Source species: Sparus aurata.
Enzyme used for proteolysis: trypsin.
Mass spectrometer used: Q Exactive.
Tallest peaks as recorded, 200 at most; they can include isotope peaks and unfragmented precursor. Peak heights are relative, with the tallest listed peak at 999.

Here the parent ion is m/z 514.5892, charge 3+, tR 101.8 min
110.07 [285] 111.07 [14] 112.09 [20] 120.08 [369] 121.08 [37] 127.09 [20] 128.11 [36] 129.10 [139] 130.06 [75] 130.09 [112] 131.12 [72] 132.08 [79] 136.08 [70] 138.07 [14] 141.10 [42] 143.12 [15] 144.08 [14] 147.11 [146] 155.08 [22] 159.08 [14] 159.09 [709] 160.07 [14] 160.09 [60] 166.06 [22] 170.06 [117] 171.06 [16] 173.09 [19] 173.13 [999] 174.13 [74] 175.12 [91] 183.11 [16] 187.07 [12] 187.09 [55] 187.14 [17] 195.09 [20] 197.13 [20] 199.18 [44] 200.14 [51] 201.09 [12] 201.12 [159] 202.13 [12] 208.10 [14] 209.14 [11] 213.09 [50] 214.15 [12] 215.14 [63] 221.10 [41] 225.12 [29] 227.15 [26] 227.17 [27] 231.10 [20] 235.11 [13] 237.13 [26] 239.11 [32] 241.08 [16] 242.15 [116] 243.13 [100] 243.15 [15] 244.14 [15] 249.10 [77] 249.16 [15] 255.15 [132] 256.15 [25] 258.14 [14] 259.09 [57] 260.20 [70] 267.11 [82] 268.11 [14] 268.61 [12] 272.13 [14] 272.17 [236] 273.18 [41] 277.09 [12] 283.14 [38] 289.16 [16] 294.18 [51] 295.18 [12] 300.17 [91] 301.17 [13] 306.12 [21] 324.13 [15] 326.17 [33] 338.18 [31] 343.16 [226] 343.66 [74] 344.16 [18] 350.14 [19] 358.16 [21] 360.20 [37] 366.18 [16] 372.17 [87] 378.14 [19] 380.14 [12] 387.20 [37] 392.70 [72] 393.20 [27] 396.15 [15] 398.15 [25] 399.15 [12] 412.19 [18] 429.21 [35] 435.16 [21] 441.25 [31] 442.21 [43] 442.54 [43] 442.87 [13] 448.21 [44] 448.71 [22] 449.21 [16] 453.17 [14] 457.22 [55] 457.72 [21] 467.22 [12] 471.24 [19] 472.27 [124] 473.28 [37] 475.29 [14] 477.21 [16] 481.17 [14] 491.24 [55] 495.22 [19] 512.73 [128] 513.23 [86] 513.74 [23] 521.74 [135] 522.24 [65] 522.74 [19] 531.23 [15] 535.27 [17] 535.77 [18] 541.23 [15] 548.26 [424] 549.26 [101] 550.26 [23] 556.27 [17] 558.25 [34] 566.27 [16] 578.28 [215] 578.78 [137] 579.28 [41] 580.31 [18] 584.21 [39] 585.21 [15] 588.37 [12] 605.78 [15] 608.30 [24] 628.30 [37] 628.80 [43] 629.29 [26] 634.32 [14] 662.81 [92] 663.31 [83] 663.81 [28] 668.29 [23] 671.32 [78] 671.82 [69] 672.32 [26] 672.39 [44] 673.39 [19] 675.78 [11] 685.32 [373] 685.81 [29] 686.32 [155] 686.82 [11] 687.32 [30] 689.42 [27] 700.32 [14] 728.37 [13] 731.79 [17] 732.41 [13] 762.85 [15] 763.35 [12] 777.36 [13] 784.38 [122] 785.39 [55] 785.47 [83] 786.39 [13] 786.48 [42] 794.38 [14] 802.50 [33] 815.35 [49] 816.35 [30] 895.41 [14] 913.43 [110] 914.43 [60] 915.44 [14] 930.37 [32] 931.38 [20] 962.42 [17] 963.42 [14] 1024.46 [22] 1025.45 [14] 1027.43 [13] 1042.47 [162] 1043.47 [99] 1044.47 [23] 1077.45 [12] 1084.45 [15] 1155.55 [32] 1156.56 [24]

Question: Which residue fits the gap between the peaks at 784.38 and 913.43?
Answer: Here the gap is 129.05, a match for glutamate (E) with its residue mass of 129.04.

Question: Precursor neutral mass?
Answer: The calculation (m/z − 1.00728) × 3 returns 1540.746 Da.

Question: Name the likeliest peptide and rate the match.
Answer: SLWLEEVHGMANR (near certain, 99%)

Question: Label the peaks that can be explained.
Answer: 110.07 [imm(H)]; 111.07 [imm(H) 13C]; 112.09 [imm(R-NH3)]; 159.09 [imm(W)]; 160.09 [imm(W) 13C]; 173.13 [a(2)]; 174.13 [a(2) 13C]; 175.12 [y(1)]; 183.11 [b(2)-H2O]; 195.09 [internal HG]; 201.12 [b(2)]; 202.13 [b(2) 13C]; 209.14 [internal VH-CO]; 215.14 [internal LE-CO]; 225.12 [internal LE-H2O]; 231.10 [internal EE-CO]; 237.13 [internal VH]; 241.08 [internal EE-H2O]; 243.13 [internal LE]; 244.14 [internal LE 13C]; 259.09 [internal EE]; 272.13 [y(2)-NH3]; 272.17 [internal LW-CO]; 273.18 [internal LW-CO 13C]; 289.16 [y(2)]; 300.17 [internal LW]; 301.17 [internal LW 13C]; 343.16 [y(6)²⁺]; 343.66 [y(6)²⁺ 13C]; 344.16 [y(6)²⁺ 13C2]; 358.16 [internal EEV]; 360.20 [y(3)]; 366.18 [internal EVH]; 372.17 [internal LEE]; 387.20 [b(3)]; 392.70 [y(7)²⁺]; 393.20 [y(7)²⁺ 13C]; 429.21 [internal WLE]; 448.21 [y(8)-H2O²⁺]; 448.71 [y(8)-H2O²⁺ 13C]; 449.21 [y(8)-H2O²⁺ 13C2]; 457.22 [y(8)²⁺]; 457.72 [y(8)²⁺ 13C]; 471.24 [internal LEEV]; 491.24 [y(4)]; 495.22 [internal EEVH]; 512.73 [y(9)-H2O²⁺]; 513.23 [y(9)-H2O²⁺ 13C]; 513.74 [y(9)-H2O²⁺ 13C2]; 521.74 [y(9)²⁺]; 522.24 [y(9)²⁺ 13C]; 522.74 [y(9)²⁺ 13C2]; 531.23 [y(5)-NH3]; 548.26 [y(5)]; 549.26 [y(5) 13C]; 558.25 [internal WLEE]; 578.28 [y(10)²⁺]; 578.78 [y(10)²⁺ 13C]; 579.28 [y(10)²⁺ 13C2]; 662.81 [y(11)-NH3²⁺]; 663.31 [y(11)-NH3²⁺ 13C]; 663.81 [y(11)-NH3²⁺ 13C2]; 668.29 [y(6)-NH3]; 671.32 [y(11)²⁺]; 671.82 [y(11)²⁺ 13C]; 672.32 [y(11)²⁺ 13C2]; 685.32 [y(6)]; 686.32 [y(6) 13C]; 687.32 [y(6) 13C2]; 784.38 [y(7)]; 785.39 [y(7) 13C]; 786.39 [y(7) 13C2]; 895.41 [y(8)-H2O]; 913.43 [y(8)]; 914.43 [y(8) 13C]; 915.44 [y(8) 13C2]; 1024.46 [y(9)-H2O]; 1025.45 [y(9)-NH3]; 1042.47 [y(9)]; 1043.47 [y(9) 13C]; 1044.47 [y(9) 13C2]; 1155.55 [y(10)]; 1156.56 [y(10) 13C]